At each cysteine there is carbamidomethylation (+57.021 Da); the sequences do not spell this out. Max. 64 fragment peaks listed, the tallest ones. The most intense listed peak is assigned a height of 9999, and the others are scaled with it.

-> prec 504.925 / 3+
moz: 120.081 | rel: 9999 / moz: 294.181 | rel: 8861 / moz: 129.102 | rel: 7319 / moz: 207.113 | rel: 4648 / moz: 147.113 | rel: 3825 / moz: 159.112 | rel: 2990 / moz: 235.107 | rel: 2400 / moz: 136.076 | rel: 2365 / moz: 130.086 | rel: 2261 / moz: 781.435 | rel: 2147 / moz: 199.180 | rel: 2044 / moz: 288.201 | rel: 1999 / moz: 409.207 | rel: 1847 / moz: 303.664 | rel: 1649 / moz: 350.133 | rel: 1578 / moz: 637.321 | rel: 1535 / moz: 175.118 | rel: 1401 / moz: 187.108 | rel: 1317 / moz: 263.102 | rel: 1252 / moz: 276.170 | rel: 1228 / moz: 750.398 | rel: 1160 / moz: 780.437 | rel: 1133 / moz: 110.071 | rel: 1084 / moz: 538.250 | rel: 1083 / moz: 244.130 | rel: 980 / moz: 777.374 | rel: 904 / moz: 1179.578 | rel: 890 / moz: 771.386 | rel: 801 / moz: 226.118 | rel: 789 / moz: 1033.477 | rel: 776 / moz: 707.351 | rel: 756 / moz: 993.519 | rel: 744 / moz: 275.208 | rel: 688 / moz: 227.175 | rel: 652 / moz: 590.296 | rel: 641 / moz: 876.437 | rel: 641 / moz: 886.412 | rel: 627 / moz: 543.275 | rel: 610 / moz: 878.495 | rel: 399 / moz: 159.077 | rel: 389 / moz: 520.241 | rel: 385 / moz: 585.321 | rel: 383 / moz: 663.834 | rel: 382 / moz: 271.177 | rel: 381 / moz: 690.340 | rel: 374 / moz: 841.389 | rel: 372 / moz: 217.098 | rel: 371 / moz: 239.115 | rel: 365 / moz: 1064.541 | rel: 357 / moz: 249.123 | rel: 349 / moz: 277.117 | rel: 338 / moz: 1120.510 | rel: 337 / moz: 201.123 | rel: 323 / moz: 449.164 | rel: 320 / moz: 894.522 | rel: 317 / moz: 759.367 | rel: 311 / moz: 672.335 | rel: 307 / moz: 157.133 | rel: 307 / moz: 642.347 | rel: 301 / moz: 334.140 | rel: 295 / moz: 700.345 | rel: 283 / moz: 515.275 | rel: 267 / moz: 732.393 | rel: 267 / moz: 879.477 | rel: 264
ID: VSFDADKLVEN[+0.9840]FK
Confidence: 99%
Calculated mass: 1511.7508 Da; Share of listed intensity explained: 70%; Source protein: Large ribosomal subunit protein uL1 (rplA, Q8DSY0); Precursor neutral mass: 1511.753 Da; Residues whose order the peaks leave open: none
What each peak is: 147.113: y1; 294.181: y2; 409.207: y3; 538.250: y4; 637.321: y5; 750.398: y6; 878.495: y7; 993.519: y8; 1064.541: y9; 1179.578: y10; 590.296: y10^2+; 663.834: y11^2+; 707.351: y12^2+; 187.108: b2; 520.241: b5; 876.437: b8; 129.102: y1-H2O; 130.086: y1-NH3; 276.170: y2-H2O; 732.393: y6-H2O; 159.112: a2; 207.113: SF-CO internal; 217.098: SF-H2O internal; 235.107: SF internal; 244.130: DK internal; 263.102: FD internal; 334.140: FDA internal; 350.133: SFD internal; 449.164: FDAD internal; 120.081: Imm-F

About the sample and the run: Sampled organism(s): Streptococcus mutans serotype C. Proteins were proteolysed with trypsin. The data come from Q Exactive HF.